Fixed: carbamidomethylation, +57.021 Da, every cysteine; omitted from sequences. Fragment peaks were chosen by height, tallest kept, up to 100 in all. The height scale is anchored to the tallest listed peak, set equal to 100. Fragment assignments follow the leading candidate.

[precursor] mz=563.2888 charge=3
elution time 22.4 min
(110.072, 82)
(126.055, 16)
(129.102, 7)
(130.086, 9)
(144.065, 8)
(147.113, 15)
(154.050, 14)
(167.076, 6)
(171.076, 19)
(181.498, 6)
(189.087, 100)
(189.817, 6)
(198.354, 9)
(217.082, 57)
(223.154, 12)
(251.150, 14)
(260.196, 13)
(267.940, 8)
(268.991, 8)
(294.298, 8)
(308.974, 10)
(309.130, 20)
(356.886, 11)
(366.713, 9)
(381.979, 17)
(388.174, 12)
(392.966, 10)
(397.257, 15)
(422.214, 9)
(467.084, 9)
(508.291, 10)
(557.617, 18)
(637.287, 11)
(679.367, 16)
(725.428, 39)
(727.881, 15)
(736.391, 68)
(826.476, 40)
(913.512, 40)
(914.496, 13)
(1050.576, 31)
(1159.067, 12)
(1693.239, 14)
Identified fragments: 110.07 = imm H, 129.10 = y1-18, 130.09 = y1-17, 147.11 = y1, 189.09 = a2, 217.08 = b2, 223.15 = internal-HI-28, 251.15 = internal-HI, 260.20 = y2, 309.13 = internal-NGH, 388.17 = b7^2, 397.26 = y3, 422.21 = internal-NGHI, 508.29 = y4-17, 557.62 = precursor-17^3, 679.37 = y12^2, 725.43 = y6, 727.88 = y13-17^2, 736.39 = y13^2, 826.48 = y7, 913.51 = y8, 1050.58 = y9
Likeliest peptide: SENGHIHSTSLQHIK
How sure: secure
PTMs: none | Chemical formula: C71H114N24O24 | Monoisotopic mass: 1686.8438 Da | Precursor error: +0.5 ppm | Explained intensity: 74% | Organism: Homo sapiens | Observed mass: 1686.845 Da

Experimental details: Sample species: Homo sapiens. Frag. method: HCD.